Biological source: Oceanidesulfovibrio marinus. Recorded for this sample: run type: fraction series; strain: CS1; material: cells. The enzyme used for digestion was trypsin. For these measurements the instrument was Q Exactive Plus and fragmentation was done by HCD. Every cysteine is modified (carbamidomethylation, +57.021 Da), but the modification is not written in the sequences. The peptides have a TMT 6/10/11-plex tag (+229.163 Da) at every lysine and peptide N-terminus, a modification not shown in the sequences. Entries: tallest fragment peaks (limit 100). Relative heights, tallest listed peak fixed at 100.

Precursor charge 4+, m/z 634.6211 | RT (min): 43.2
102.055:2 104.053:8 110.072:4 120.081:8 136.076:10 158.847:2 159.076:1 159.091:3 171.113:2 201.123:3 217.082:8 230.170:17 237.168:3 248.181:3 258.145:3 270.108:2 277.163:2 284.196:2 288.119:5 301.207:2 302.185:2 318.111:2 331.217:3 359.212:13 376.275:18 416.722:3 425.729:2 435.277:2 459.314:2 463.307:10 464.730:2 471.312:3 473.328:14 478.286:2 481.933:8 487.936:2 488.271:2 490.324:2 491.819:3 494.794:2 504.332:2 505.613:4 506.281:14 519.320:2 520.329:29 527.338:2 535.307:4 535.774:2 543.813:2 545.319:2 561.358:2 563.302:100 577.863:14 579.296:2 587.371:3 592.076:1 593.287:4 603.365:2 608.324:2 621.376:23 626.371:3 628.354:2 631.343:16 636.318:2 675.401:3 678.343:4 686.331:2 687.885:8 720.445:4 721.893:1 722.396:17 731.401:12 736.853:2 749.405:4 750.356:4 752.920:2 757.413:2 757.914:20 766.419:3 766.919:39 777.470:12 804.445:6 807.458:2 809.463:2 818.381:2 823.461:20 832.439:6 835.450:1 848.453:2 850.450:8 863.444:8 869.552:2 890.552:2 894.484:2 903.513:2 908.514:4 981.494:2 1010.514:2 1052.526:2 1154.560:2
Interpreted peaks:
| m/z | ion |
|---|---|
| 376.275 | y1 +K |
| 463.307 | y2 +S |
| 520.329 | y3 +G |
| 621.376 | y4 +T |
| 720.445 | y5 +V |
| 777.470 | y6 +G |
| 890.552 | y7 +I |
| 494.794 | b5^2+ |
| 545.319 | b6^2+ +T |
| 631.343 | b8^2+ +GD |
| 687.885 | b9^2+ +I |
| 731.401 | b10^2+ +S |
| 766.919 | b11^2+ +A |
| 823.461 | b12^2+ +I |
| 908.514 | b14^2+ +IG |
| 603.365 | y4-H2O |
| 302.185 | y4-H2O^2+ |
| 722.396 | b10-H2O^2+ |
| 757.914 | b11-H2O^2+ |
| 258.145 | internal-GVT |
| 284.196 | internal-IIG |
| 230.170 | whole tag |
Best candidate: KDNTATGDISAIIGVTGSK
Confidence: 99%
Theoretical neutral mass: 2534.4524 Da | Explained intensity: 41% | Backbone bonds with an ion: 13 of 18 | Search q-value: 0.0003 | Observed mass: 2534.455 Da